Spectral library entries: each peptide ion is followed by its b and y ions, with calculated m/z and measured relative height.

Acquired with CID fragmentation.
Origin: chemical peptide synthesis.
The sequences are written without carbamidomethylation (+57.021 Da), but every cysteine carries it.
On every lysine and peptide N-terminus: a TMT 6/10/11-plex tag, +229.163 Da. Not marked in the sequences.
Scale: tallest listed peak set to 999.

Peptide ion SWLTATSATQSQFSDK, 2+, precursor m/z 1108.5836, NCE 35
317.202: 54 "b1"
376.276: 972 "y1"
491.303: 81 "y2"
503.282: 486 "b2"
578.335: 270 "y3"
585.304: 54 "y8++"
616.366: 783 "b3"
717.413: 756 "b4"
725.403: 432 "y4"
750.381: 81 "y12++"
788.450: 594 "b5"
800.904: 54 "y13++"
853.462: 162 "y5"
857.446: 54 "y14++"
889.498: 729 "b6"
940.494: 999 "y6"
950.486: 54 "y15++"
976.530: 432 "b7"
1047.567: 675 "b8"
1068.552: 513 "y7"
1148.615: 243 "b9"
1169.600: 783 "y8"
1240.637: 540 "y9"
1276.673: 378 "b10"
1327.669: 729 "y10"
1363.706: 189 "b11"
1428.717: 783 "y11"
1491.764: 135 "b12"
1499.754: 432 "y12"
1600.802: 567 "y13"
1638.833: 162 "b13"
1713.886: 243 "y14"
1725.865: 81 "b14"
1840.891: 783 "b15"
1899.965: 108 "y15"

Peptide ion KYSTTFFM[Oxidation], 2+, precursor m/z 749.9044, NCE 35
313.122: 60 "y2"
460.190: 20 "y3"
469.789: 40 "b4++"
520.313: 210 "b5++"
561.238: 10 "y4"
587.428: 60 "b1"
593.847: 450 "b6++"
667.381: 999 "b7++"
837.523: 20 "b3"
912.381: 10 "y7"
938.571: 40 "b4"
1039.619: 60 "b5"
1186.687: 100 "b6"
1333.756: 40 "b7"

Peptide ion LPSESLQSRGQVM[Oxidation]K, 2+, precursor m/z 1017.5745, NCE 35
343.254: 129 "b1"
376.276: 64 "y1"
656.382: 64 "b4"
689.887: 64 "y10++"
743.414: 32 "b5"
807.460: 97 "y5"
829.940: 32 "b13++"
846.451: 258 "y13++"
963.561: 999 "y6"
1227.689: 64 "b9"
1378.767: 64 "y10"
1412.770: 32 "b11"
1511.838: 64 "b12"
1594.842: 32 "y12"
1658.873: 32 "b13"
1691.895: 258 "y13"

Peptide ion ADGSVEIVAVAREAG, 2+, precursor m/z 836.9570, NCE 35
301.207: 230 "b1"
386.719: 58 "y8++"
416.234: 211 "b2"
432.220: 250 "y4"
443.261: 154 "y9++"
473.256: 38 "b3"
503.257: 38 "y5"
507.783: 38 "y10++"
557.317: 58 "y11++"
560.288: 77 "b4"
600.833: 115 "y12++"
602.326: 38 "y6"
629.344: 288 "y13++"
659.356: 58 "b5"
673.363: 115 "y7"
686.857: 307 "y14++"
699.401: 154 "b12++"
763.922: 250 "b13++"
772.431: 192 "y8"
788.399: 327 "b6"
799.441: 999 "b14++"
885.515: 96 "y9"
901.483: 115 "b7"
1000.551: 77 "b8"
1014.558: 77 "y10"
1071.588: 115 "b9"
1113.626: 77 "y11"
1170.657: 58 "b10"
1200.658: 211 "y12"
1241.694: 115 "b11"
1257.680: 442 "y13"
1372.707: 58 "y14"

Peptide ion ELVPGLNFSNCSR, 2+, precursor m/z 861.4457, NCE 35
359.213: 210 "b1"
472.297: 400 "b2"
571.365: 470 "b3"
576.267: 10 "y10++"
623.257: 20 "y5"
668.418: 10 "b4"
725.440: 20 "b5"
770.325: 20 "y6"
838.524: 40 "b6"
884.368: 40 "y7"
952.567: 20 "b7"
997.452: 10 "y8"
1054.474: 30 "y9"
1099.635: 20 "b8"
1151.526: 999 "y10"
1250.595: 100 "y11"
1363.679: 80 "y12"

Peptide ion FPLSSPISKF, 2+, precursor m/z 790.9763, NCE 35
377.239: 410 "b1"
410.760: 20 "y5++"
474.291: 30 "b2"
523.344: 80 "y2"
587.375: 90 "b3"
602.861: 90 "y9++"
610.376: 140 "y3"
674.407: 150 "b4"
708.437: 360 "b9++"
723.460: 30 "y4"
761.440: 160 "b5"
820.513: 460 "y5"
907.545: 180 "y6"
971.576: 50 "b7"
994.577: 200 "y7"
1058.608: 50 "b8"
1107.661: 50 "y8"
1204.714: 999 "y9"

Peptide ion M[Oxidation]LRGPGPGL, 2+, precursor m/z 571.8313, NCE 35
286.176: 589 "y3"
343.198: 110 "y4"
352.210: 60 "b4++"
377.206: 240 "b1"
383.732: 30 "y8++"
400.736: 60 "b5++"
429.247: 230 "b6++"
440.250: 659 "y5"
477.773: 110 "b7++"
490.290: 210 "b2"
497.272: 999 "y6"
506.284: 370 "b8++"
646.391: 410 "b3"
653.373: 190 "y7"
703.412: 240 "b4"
766.457: 420 "y8"
857.486: 100 "b6"

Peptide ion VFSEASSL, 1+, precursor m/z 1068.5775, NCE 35
329.239: 130 "b1"
476.307: 290 "b2"
563.339: 250 "b3"
692.382: 999 "b4"
740.346: 30 "y7"
763.419: 969 "b5"
850.451: 999 "b6"
937.483: 629 "b7"